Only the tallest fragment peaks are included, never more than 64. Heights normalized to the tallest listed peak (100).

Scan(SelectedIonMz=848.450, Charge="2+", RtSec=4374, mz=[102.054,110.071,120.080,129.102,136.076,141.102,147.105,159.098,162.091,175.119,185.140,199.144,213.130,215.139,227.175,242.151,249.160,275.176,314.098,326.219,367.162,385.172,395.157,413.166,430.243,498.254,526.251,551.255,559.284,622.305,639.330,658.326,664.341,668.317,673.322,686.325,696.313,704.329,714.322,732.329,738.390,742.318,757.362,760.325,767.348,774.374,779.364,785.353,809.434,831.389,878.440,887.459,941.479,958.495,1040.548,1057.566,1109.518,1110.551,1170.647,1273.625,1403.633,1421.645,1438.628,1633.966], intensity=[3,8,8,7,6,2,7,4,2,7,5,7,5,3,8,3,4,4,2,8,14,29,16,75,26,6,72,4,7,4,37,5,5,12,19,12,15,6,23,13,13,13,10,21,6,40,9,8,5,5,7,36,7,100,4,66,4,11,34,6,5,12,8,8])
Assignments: y9 958.495; b4 413.166; b5 526.251; y10 1057.566; y7 774.374; b6 639.330; y8 887.459; y11 1170.647; a4 385.172; y4 430.243; y6 673.322; b4-H2O 395.157; LL internal 227.175; y1 175.119; y5 559.284; a5 498.254; b8 809.434; b6-NH3 622.305; imm E 102.054; LT internal 215.139; b3 314.098
Putative IDs:
* [Gln->pyro-Glu]-QDSVLLVALTNEPSAR (confident)
Formula: C73H122N20O26 | Theoretical neutral mass: 1694.8839 Da | Share of listed intensity explained: 63% | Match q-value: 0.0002 | Measured neutral mass: 1694.885 Da | Residues whose order the peaks leave open: Q1-S3, P13-A15

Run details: Cleaved with trypsin.